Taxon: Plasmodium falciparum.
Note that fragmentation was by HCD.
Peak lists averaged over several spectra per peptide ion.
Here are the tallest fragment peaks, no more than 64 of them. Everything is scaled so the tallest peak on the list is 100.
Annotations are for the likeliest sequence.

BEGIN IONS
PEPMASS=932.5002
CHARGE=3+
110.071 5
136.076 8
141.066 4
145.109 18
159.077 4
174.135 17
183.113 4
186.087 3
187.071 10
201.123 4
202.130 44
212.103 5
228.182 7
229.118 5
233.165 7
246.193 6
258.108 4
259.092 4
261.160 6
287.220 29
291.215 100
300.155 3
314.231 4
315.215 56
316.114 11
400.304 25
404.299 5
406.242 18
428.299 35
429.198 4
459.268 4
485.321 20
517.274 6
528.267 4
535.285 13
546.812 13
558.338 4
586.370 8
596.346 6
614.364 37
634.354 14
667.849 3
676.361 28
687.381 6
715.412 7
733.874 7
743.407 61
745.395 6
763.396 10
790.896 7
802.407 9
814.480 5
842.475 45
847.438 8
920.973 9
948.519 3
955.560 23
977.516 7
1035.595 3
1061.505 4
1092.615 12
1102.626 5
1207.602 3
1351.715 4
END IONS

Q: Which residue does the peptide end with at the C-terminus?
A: Residue: lysine (K).

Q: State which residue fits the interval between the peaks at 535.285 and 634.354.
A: The gap amounts to 99.069; the matching residue is valine (V) at residue mass 99.068.

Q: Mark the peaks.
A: 291.215 y1 +K[iTRAQ4plex], 406.242 y2 +D, 535.285 y3 +E, 634.354 y4 +V, 763.396 y5 +E, 1035.595 y6 +K[iTRAQ4plex], 1092.615 y7 +G, 546.812 y7++, 596.346 y8++ +V, 1351.715 y9 +C[Carbamidomethyl], 676.361 y9++, 733.874 y10++ +D, 790.896 y11++ +N, 847.438 y12++ +L, 920.973 y13++ +F, 977.516 y14++ +L, 202.130 b1 +[iTRAQ4plex]-G, 315.215 b2 +L, 428.299 b3 +L, 485.321 b4 +G, 614.364 b5 +E, 743.407 b6 +E, 842.475 b7 +V, 955.560 b8 +L, 1102.626 b9 +F, 517.274 y3-H2O, 667.849 y9-NH3++, 174.135 a1, 287.220 a2, 400.304 a3, 586.370 a5, 715.412 a6, 814.480 a7, 159.077 internal-GE-CO, 187.071 internal-GE, 201.123 internal-EV-CO, 229.118 internal-EV, 233.165 internal-LF-CO, 259.092 internal-EE, 261.160 internal-LF, 300.155 internal-LGE, 316.114 internal-GEE, 429.198 internal-LGEE, 459.268 internal-GK[iTRAQ4plex]E, 558.338 internal-VGK[iTRAQ4plex]E, 145.109 intact tag

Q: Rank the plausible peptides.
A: [iTRAQ4plex]-GLLGEEVLFLNDC[Carbamidomethyl]VGK[iTRAQ4plex]EVEDK[iTRAQ4plex] - 99%

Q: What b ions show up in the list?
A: b1, b2, b3, b4, b5, b6, b7, b8 and b9.

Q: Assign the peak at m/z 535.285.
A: Identity of m/z 535.285: y3 - the last 3 residues (EDK), charge 1+.

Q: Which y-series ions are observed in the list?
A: y1, y2, y3, y4, y5, y6, y7, y8, y9, y10, y11, y12, y13 and y14.

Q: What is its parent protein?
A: Phosphoglycerate kinase (PGK, P27362), residues 86 to 106.